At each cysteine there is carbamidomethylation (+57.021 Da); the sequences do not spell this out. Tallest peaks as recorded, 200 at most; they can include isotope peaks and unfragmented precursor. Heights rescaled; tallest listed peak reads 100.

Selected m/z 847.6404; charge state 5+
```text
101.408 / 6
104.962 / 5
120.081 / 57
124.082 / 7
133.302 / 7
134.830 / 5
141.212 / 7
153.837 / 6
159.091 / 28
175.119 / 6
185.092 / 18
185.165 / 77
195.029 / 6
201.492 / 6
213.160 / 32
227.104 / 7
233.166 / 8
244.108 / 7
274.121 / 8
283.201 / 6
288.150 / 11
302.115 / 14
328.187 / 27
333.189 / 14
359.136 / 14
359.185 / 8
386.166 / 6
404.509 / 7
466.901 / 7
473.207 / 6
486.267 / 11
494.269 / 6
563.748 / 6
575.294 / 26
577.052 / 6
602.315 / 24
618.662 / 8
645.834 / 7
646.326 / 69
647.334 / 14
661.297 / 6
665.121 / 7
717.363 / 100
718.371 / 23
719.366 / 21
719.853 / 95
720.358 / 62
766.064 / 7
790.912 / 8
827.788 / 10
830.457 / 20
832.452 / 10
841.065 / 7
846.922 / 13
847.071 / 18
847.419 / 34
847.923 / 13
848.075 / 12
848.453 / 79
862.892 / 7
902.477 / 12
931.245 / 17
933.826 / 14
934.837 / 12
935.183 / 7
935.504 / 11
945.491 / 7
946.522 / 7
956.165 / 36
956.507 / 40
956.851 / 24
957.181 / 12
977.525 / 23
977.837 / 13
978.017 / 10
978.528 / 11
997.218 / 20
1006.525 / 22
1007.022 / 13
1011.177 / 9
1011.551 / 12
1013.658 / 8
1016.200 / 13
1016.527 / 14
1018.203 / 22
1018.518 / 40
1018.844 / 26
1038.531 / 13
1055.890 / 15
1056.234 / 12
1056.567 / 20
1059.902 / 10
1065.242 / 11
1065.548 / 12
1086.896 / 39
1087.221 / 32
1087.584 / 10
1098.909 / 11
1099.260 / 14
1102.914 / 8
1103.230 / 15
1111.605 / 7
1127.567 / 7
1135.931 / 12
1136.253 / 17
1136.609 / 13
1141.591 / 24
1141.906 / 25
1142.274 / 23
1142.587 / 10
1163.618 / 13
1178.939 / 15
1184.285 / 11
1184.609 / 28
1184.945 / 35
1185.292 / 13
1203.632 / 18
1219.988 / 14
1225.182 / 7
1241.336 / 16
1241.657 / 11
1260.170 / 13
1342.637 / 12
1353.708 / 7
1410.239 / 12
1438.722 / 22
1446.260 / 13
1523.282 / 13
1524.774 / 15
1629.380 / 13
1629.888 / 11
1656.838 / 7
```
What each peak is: imm. F 120.081; imm. W 159.091; y1 175.119; a2 185.165; b2 213.160; y5(2+) 288.150; b3 328.187; y3 333.189; int(DWG) 359.136; y7(2+) 359.185; int(QEQ) 386.166; y5 575.294; y11(2+) 602.315; y6 646.326; y6 M+1 647.334; y7 717.363; y7 M+1 718.371; y8 830.457; y25(3+) 956.165; y25(3+) M+1 956.507; y9 977.525; y9 M+1 978.528; b25(3+) 1011.177; y26(3+) 1018.203; y27(3+) 1055.890; y27(3+) M+1 1056.234; y27(3+) M+2 1056.567; y29(3+) 1141.591; y30(3+) 1184.285; y11 1203.632
Proposed peptide: VLDWGLQEQLWPHM[Oxidation]EALRPRPSVYIPEFIAANQSAR
ID confidence: strong, 90%
Modifications: oxidation on M14
Calculated mass: 4233.1582 Da
Precursor mass error: +1.7 ppm
Matched intensity: 35%
Protein: Inositol-3-phosphate synthase 1 (ISYNA1, Q9NPH2)
Protein's organism: Homo sapiens
Measured neutral mass: 4233.166 Da
Order not fixed by the main ion series: V1-L2, W4-L6, E8-Q9, P12-I25, P26-E27, N32-Q33, S34-A35

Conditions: Material from Homo sapiens was analysed. Proteins were proteolysed with trypsin. Fragmentation mode: HCD.